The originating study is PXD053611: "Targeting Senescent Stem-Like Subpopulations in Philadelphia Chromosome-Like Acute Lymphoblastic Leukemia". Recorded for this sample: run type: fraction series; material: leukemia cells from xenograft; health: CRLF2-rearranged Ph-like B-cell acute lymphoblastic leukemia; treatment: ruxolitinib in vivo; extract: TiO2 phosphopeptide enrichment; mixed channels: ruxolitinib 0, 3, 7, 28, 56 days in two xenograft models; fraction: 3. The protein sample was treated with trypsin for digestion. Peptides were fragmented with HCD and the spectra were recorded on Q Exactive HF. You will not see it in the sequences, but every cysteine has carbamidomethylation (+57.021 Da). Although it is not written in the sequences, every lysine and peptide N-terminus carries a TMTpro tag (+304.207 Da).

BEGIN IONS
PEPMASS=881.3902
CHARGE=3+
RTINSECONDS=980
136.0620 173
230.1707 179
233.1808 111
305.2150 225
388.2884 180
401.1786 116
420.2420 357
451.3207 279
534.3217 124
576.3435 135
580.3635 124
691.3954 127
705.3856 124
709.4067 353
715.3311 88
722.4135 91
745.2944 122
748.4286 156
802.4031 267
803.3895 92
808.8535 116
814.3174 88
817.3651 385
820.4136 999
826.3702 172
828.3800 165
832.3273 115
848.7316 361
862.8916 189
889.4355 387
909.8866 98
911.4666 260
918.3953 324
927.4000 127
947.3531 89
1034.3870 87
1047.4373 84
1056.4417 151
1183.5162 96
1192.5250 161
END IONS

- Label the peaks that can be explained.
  {"b4": 820.4136, "b5-H3PO4": 889.4355, "b11-H3PO4^2": 817.3651, "p-H3PO4^3": 848.7316, "b1": 420.2420, "y3": 709.4067, "b13-H3PO4^2": 918.3953, "y1": 451.3207, "b4-H2O": 802.4031, "y5": 911.4666, "tag ion": 305.2150, "y12-H3PO4^2": 862.8916, "y11^2": 828.3800, "b2": 576.3435, "y3-H2O": 691.3954, "y2": 580.3635, "b3": 705.3856, "internal PERCSD": 745.2944, "internal RED": 401.1786, "b4-NH3": 803.3895, "y9^2": 715.3311, "b15-H3PO4^2": 1047.4373}

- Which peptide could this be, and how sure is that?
  DREDS[Phospho]PERCSDSDEEK
Estimated confidence: confident

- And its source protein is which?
  Clathrin interactor 1 (Clint1, Q99KN9), residues 231 to 246.

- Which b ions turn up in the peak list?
  b1, b2, b3 and b4.

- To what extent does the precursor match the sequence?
  From the calculated m/z, 881.3893, an error of +1.0 ppm follows.

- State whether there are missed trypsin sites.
  2 missed: after R2 and R8.